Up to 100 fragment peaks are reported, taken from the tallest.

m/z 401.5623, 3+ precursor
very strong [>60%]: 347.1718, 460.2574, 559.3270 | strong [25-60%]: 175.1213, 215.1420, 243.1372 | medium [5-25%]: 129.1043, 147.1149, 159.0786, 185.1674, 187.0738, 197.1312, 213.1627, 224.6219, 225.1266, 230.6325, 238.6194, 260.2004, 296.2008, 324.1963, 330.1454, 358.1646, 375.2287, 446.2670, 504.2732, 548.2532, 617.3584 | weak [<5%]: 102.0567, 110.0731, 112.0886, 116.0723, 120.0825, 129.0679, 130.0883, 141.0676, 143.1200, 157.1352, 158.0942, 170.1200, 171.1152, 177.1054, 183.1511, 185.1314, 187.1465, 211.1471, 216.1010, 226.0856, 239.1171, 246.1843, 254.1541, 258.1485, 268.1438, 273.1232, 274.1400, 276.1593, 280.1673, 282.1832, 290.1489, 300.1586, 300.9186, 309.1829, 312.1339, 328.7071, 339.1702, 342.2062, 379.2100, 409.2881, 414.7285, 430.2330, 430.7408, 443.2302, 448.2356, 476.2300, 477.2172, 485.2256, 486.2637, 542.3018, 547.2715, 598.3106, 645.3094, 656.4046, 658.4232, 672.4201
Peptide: QD(-h2o)LHAPLAVEK (35%)
Observed mass: 1201.665 Da
What each peak is:
  147.1149 y1
  129.1043 y1-H2O
  238.6194 b4^2
  375.2287 y3
  446.2670 y4
  476.2300 b4
  328.7071 y6^2
  130.0883 y1-NH3
  656.4046 y6
  102.0567 imm. E
  258.1485 y2-H2O
  276.1593 y2
  339.1702 b3
  110.0731 imm. H
  547.2715 b5
  226.0856 b2
  448.2356 a4
  414.7285 b8^2
  274.1400 b5^2
  379.2100 b7^2

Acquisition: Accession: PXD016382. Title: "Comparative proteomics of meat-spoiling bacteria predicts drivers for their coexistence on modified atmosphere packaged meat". The sample: material: bacterial cells; medium: meat simulation medium; time: exponential growth phase. The digestion used trypsin. The fragmentation method was HCD, and the measurements were made on Q Exactive HF-X.